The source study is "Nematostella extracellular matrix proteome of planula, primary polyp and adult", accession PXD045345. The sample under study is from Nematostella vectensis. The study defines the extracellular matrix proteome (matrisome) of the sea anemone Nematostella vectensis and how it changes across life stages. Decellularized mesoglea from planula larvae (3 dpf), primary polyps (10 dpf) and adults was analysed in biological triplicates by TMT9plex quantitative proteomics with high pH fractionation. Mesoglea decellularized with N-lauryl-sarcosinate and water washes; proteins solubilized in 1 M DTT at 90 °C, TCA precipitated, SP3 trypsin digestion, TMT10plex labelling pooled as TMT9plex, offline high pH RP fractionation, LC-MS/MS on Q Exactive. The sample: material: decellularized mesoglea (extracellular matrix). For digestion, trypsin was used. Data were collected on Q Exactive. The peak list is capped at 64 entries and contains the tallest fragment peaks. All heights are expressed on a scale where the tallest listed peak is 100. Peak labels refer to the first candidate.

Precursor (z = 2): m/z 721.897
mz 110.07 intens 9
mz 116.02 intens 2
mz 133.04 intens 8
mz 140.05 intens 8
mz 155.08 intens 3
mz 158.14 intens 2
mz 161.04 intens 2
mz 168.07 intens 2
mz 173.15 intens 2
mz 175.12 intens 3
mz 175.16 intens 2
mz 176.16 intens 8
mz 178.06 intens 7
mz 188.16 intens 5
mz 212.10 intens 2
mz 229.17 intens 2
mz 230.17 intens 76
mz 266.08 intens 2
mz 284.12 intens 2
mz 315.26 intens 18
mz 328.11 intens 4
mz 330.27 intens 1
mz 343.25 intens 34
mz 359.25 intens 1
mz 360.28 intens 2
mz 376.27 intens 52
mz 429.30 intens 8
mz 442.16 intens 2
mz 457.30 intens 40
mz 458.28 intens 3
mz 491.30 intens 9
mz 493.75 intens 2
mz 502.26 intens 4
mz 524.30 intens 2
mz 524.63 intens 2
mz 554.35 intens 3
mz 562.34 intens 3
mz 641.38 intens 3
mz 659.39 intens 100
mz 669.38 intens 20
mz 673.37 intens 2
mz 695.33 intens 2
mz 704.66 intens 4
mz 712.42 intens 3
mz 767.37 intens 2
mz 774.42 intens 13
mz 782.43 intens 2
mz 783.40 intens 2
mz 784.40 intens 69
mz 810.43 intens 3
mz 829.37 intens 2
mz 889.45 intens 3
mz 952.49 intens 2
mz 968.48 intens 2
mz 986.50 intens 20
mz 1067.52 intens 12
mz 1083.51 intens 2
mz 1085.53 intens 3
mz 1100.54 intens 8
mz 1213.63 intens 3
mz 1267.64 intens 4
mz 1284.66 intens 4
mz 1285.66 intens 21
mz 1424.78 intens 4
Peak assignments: 212.10 -> int NP, 230.17 -> whole tag, 284.12 -> int DPA, 315.26 -> a1, 328.11 -> int PDD, 343.25 -> b1, 359.25 -> y1-NH3, 376.27 -> y1, 429.30 -> a2, 442.16 -> int NPDD, 457.30 -> b2, 491.30 -> y2, 493.75 -> y7++, 554.35 -> b3, 562.34 -> y3, 641.38 -> y4-H2O, 659.39 -> y4, 669.38 -> b4, 767.37 -> b5-NH3, 774.42 -> y5, 784.40 -> b5, 889.45 -> y6, 952.49 -> b7, 968.48 -> y7-H2O, 986.50 -> y7, 1067.52 -> b8, 1083.51 -> y8-NH3, 1100.54 -> y8
Matches:
1) (tmt)-LNPDDPADK(tmt) (99%)
Formula: C57[13C]8H105N13[15N]2O21 | Calculated monoisotopic mass: 1441.7819 Da | Cleavages seen: 8 of 8 | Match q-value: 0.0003 | Organism: Nematostella vectensis | Observed mass: 1441.779 Da | Order taken from the database: none